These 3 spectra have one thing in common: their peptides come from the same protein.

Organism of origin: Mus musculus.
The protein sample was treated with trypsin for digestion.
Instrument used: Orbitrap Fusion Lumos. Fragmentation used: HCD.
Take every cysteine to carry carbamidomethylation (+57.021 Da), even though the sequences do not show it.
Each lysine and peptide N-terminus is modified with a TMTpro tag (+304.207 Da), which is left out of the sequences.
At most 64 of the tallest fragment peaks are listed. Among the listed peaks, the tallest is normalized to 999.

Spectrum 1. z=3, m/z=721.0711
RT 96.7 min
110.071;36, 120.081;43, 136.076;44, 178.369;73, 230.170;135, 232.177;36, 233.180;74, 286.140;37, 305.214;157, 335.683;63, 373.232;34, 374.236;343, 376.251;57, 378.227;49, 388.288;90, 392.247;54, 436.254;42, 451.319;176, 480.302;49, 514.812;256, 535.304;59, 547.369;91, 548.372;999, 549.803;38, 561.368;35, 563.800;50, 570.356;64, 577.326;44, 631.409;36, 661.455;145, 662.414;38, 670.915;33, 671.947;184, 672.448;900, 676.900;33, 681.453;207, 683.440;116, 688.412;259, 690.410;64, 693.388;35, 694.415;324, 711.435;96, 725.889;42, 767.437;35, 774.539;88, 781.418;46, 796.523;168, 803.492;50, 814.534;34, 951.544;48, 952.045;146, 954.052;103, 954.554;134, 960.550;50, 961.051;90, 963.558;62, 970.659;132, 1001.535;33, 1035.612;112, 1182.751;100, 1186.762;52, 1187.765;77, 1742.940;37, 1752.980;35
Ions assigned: 451.32 (y1 +K), 548.37 (y2 +P), 711.44 (y3 +Y), 1035.61 (y7), 376.25 (b1 +A), 577.33 (b3 +SN), 690.41 (b4 +L), 803.49 (b5 +L), 480.30 (b6(2+) +R), 563.80 (b7(2+) +S[+79.9663]), 725.89 (b11(2+)), 694.42 (y3-17), 514.81 (b7-98(2+)), 676.90 (b11-98(2+)), 662.41 (a4), 688.41 (parent-98(3+)), 136.08 (imm(Y)), 305.21 (intact tag)
Best match: ASNLLRS[+79.9663]PGAVYPK 99%

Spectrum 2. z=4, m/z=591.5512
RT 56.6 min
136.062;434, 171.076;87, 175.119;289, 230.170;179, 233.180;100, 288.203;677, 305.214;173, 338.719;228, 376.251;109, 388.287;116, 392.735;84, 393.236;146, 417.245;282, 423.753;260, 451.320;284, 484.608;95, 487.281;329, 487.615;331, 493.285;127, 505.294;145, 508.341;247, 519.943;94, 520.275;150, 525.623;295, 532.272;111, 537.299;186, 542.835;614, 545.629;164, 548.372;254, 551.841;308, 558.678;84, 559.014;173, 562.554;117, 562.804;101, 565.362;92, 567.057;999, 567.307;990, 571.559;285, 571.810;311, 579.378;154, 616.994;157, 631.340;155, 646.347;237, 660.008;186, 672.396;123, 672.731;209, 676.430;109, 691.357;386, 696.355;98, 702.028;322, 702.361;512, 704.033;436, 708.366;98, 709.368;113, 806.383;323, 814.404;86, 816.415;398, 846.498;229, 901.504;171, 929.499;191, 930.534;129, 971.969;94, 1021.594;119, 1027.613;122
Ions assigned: 175.12 (y1 +R), 288.20 (y2 +L), 417.25 (y3 +E), 532.27 (y4 +D), 631.34 (y5 +V), 519.94 (y10(3+)), 376.25 (b1 +A), 505.29 (b2 +E), 691.36 (b4 +AD), 806.38 (b5 +D), 484.61 (b8(3+) +GKR), 814.40 (y7-98), 487.28 (b2-18), 567.06 (parent-98(4+)), 305.21 (intact tag), 520.28 (y10(3+) isotope), 567.31 (parent-98(4+) isotope)
Best match: AEADDGKRNS[+79.9663]VDELR 99%

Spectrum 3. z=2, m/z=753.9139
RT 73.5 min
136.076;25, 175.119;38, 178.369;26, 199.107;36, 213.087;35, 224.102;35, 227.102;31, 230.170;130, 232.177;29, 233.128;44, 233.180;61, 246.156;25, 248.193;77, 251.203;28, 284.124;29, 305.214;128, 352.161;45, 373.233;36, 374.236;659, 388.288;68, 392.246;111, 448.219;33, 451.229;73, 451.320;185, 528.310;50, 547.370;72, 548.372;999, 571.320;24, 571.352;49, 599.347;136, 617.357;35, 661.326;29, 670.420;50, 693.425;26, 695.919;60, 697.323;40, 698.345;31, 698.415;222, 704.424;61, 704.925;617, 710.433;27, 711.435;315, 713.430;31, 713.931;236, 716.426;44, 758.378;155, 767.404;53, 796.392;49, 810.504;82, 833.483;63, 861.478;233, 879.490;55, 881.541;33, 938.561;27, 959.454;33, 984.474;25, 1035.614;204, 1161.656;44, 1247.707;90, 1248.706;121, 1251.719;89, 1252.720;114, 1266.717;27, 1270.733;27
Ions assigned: 451.32 (y1 +K), 548.37 (y2 +P), 711.44 (y3 +Y), 810.50 (y4 +V), 881.54 (y5 +A), 938.56 (y6 +G), 1035.61 (y7 +P), 697.32 (b4), 796.39 (b5 +V), 959.45 (b6 +Y), 693.43 (y3-18), 528.31 (b3-98), 599.35 (b4-98), 698.42 (b5-98), 861.48 (b6-98), 704.93 (parent-98(2+)), 136.08 (imm(Y)), 305.21 (intact tag)
Best match: S[+79.9663]PGAVYPK 99%

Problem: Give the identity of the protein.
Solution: CD2-associated protein (Cd2ap, Q9JLQ0).

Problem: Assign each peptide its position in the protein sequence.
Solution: ASNLLRSPGAVYPK (398-411), SPGAVYPK (404-411), AEADDGKRNSVDELR (571-585).

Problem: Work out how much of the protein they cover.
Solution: Sequence coverage: 29/637 residues, 5%.